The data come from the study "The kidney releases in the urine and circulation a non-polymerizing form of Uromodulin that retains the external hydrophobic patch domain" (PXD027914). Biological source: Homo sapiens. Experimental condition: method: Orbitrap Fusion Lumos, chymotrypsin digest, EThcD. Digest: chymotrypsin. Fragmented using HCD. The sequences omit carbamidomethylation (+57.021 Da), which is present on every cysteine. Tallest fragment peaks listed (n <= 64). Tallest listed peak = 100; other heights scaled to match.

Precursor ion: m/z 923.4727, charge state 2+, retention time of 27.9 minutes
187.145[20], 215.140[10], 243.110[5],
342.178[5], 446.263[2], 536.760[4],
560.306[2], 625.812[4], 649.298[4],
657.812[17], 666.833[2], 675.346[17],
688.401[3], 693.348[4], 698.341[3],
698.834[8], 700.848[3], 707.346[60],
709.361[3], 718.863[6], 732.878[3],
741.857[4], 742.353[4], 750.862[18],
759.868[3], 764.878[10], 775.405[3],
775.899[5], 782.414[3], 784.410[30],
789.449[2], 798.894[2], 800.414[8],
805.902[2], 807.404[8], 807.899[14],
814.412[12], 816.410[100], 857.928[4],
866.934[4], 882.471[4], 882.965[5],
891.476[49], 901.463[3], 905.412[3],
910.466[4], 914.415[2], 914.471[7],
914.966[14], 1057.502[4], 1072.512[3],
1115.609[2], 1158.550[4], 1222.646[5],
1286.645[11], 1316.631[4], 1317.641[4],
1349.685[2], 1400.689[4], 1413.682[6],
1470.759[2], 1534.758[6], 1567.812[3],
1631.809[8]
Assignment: TLPPSREEM[Oxidation]TKNQVSL - near certain
PTMs: oxidation on M9
Elemental formula: C77H132N22O28S
Theoretical neutral mass: 1844.9302 Da
Bond coverage: 10 of 15
Measured neutral mass: 1844.931 Da
Order not shown by the fragments: T1-L2, P4-E8
Explained peaks:
- 446.263: y4
- 560.306: y5
- 688.401: y6
- 789.449: y7
- 1534.758: y13
- 1631.809: y14
- 816.410: y14²⁺
- 215.140: b2
- 910.466: b8
- 1057.502: b9
- 1158.550: b10
- 1286.645: b11
- 1400.689: b12
- 700.848: b12²⁺
- 764.878: b13²⁺
- 814.412: b14²⁺
- 857.928: b15²⁺
- 666.833: y11-H2O²⁺
- 1470.759: y13-CH4SO
- 1567.812: y14-CH4SO
- 784.410: y14-CH4SO²⁺
- 807.404: y14-H2O²⁺
- 807.899: y14-NH3²⁺
- 1222.646: b11-CH4SO
- 805.902: b14-NH3²⁺
- 187.145: a2
- 882.471: a8
- 891.476: precursor-CH4SO²⁺
- 914.471: precursor-H2O²⁺
- 914.966: precursor-NH3²⁺
- 243.110: int. NQ
- 342.178: int. NQV